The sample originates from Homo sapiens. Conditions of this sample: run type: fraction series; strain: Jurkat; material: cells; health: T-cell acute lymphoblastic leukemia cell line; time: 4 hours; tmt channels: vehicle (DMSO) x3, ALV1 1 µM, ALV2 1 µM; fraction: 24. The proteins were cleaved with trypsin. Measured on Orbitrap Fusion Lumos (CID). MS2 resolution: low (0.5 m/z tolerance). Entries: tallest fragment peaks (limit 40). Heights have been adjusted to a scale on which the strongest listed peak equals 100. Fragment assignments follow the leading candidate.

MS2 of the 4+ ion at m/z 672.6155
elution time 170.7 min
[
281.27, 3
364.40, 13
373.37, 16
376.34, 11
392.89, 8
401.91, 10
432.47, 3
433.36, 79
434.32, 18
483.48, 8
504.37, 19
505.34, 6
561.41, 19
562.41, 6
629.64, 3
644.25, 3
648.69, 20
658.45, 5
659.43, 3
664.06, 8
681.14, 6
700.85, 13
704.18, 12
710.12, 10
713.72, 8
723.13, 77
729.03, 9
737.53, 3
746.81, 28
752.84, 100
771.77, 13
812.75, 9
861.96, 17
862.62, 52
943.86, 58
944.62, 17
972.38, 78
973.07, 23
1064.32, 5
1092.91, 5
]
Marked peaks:
376.34: y1 +K[+229.1629]
433.36: y2 +G
504.37: y3 +A
561.41: y4 +G
281.27: y4++
373.37: y6++ +PS
401.91: y7++ +G
483.48: y8++ +Y
812.75: b12++
861.96: b13++ +V
943.86: b14++ +Y
972.38: b15++ +G
1064.32: b17++ +PS
434.32: y2 iso1
505.34: y3 iso1
562.41: y4 iso1
Hits:
- [+229.1629]-NLVQC[+57.0215]GDFPHLLVYGPSGAGK[+229.1629], fairly high
Precursor mass error: +0.8 ppm | Share of listed intensity explained: 45% | Bond coverage: 8 of 20 | Organism: Homo sapiens